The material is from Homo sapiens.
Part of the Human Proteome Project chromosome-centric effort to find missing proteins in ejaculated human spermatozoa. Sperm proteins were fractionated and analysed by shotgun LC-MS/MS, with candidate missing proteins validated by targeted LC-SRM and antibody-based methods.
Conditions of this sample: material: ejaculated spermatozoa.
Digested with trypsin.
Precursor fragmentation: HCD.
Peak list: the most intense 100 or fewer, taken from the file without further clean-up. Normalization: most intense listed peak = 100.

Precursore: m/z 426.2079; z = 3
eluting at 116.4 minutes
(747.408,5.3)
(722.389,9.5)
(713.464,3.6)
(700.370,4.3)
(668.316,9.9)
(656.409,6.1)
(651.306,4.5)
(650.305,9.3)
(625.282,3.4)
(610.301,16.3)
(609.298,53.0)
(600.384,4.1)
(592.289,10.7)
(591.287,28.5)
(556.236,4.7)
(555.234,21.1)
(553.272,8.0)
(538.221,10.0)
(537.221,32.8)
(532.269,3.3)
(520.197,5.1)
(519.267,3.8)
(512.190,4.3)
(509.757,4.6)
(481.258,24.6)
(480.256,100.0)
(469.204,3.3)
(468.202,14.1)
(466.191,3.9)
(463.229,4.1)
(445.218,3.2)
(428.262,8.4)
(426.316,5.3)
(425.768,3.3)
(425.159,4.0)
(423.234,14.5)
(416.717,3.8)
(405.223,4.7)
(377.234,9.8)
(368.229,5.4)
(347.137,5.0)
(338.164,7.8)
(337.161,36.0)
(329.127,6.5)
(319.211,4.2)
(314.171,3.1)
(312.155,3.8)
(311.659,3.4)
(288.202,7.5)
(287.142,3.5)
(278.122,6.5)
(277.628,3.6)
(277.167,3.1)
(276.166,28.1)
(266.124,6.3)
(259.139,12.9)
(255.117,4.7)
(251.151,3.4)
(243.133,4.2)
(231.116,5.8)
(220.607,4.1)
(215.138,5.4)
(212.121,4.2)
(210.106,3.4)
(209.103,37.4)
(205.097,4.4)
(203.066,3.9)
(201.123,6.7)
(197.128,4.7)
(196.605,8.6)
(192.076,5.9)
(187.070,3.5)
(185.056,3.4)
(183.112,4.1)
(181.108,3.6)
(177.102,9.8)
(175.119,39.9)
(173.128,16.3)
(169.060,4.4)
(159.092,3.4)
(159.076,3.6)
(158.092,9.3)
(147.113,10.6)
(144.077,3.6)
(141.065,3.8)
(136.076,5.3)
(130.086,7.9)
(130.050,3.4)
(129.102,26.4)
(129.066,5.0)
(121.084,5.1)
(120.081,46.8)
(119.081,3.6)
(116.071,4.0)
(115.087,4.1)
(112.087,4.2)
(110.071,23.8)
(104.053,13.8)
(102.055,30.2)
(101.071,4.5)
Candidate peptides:
#1 AHQMSLEGFTR | 0.99
Formula: C54H85N17O17S
Calculated mass: 1275.6030 Da
Precursor error: -0.9 ppm
Backbone bonds with an ion: 9 of 10
Residues whose order the peaks leave open: A1-H2
Peaks accounted for:
m/z 101.07: Imm-Q
m/z 102.06: Imm-E
m/z 104.05: Imm-M
m/z 110.07: Imm-H
m/z 112.09: Imm-R-NH3
m/z 120.08: Imm-F
m/z 121.08: Imm-F isotope
m/z 158.09: y1-NH3
m/z 159.08: EG-CO internal
m/z 169.06: EG-H2O internal
m/z 173.13: SL-CO internal
m/z 175.12: y1
m/z 177.10: GF-CO internal
m/z 181.11: a2
m/z 183.11: SL-H2O internal
m/z 187.07: EG internal
m/z 201.12: SL internal
m/z 205.10: GF internal
m/z 209.10: b2
m/z 210.11: b2 isotope
m/z 212.12: y3 2+
m/z 215.14: LE-CO internal
m/z 243.13: LE internal
m/z 259.14: y2-NH3
m/z 266.12: HQ internal
m/z 276.17: y2
m/z 277.17: y2 isotope
m/z 278.12: b5 2+
m/z 329.13: QMS-H2O internal
m/z 337.16: b3
m/z 338.16: b3 isotope
m/z 347.14: QMS internal
m/z 405.22: y3-H2O
m/z 423.23: y3
m/z 463.23: y4-NH3
m/z 468.20: b4
m/z 469.20: b4 isotope
m/z 480.26: y4
m/z 481.26: y4 isotope
m/z 537.22: b5-H2O
m/z 538.22: b5-H2O isotope
m/z 555.23: b5
m/z 556.24: b5 isotope
m/z 591.29: y5-H2O
m/z 592.29: y5-H2O isotope
m/z 609.30: y5
m/z 610.30: y5 isotope
m/z 650.31: b6-H2O
m/z 651.31: b6-H2O isotope
m/z 668.32: b6
m/z 722.39: y6